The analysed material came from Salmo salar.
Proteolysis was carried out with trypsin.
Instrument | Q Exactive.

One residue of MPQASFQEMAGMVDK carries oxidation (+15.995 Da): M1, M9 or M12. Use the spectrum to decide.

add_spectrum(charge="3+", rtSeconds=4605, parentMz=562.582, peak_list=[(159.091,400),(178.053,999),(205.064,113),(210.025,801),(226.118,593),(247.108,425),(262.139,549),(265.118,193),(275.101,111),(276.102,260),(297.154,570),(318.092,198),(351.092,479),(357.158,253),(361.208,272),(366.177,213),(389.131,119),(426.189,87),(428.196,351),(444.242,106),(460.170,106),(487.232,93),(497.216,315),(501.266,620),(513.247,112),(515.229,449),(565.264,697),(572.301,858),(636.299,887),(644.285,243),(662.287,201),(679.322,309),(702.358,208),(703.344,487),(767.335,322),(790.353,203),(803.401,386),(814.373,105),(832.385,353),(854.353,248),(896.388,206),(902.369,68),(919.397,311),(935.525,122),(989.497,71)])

The residue carrying it is M12: MPQASFQEMAGM(+15.99)VDK. y(5) at 565.264 and y(6) at 636.299 can be explained by M12 but not by M9. Putting the modification on M12 matches b(5) at 515.229, y(5) at 565.264 and y(6) at 636.299; putting it on M1 does not.

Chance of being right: 0.98
Annotation: 262.139 y(2); 276.102 int. AGM(+15.99); 297.154 int. PQA; 357.158 b(3); 361.208 y(3); 428.196 b(4); 444.242 y(4)-64; 487.232 a(5); 497.216 b(5)-18; 501.266 y(5)-64; 515.229 b(5); 565.264 y(5); 572.301 y(6)-64; 636.299 y(6); 644.285 b(6)-18; 662.287 b(6); 703.344 y(7)-64; 767.335 y(7); 790.353 b(7); 832.385 y(8)-64; 896.388 y(8); 902.369 b(8)-17; 919.397 b(8)